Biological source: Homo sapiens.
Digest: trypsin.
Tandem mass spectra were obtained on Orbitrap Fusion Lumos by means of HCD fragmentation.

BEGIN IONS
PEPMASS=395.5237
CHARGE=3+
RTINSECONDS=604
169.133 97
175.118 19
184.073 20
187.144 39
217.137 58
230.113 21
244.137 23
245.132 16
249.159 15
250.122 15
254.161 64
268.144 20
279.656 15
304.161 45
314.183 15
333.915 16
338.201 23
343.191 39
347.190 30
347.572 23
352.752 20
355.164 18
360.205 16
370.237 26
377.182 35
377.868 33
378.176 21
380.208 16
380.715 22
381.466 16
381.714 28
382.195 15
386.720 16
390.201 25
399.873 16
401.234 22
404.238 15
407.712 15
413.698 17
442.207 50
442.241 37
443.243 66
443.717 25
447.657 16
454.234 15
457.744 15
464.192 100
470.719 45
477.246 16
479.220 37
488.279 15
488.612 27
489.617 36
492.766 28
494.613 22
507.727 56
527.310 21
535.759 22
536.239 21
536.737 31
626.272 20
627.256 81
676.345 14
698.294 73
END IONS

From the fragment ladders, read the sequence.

Neutral precursor mass: 1183.549 Da, from m/z 395.5237 at charge 3+.

For the y series, read from the C-terminus and start from water plus a proton (19.018):
y1 175.118: +156.100 = R
y2 304.161: +129.043 = E
y3 464.192: +160.031 = C(+57.02)
y4 627.256: +163.064 = Y
y5 698.294: +71.038 = A
Going from the last y ion to the whole peptide (MH+): 486.26 = an unread stretch

Reading, N- to C-terminus: [486.26 Da]AYC[Carbamidomethyl]ER (unresolved stretches are given as masses).

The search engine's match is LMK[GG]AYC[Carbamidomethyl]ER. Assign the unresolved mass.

- LMK[GG]: calculated 486.262, observed 486.26
Whole peptide: calculated 1183.548 Da, measured 1183.549.

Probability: 99%
Fragment ions:
175.118: y_1
304.161: y_2
464.192: y_3
627.256: y_4
698.294: y_5
470.719: y_6^2
536.239: y_7^2
245.132: b_2
244.137: b_3^2
279.656: b_4^2
217.137: a_2
477.246: int(K[GG]AY)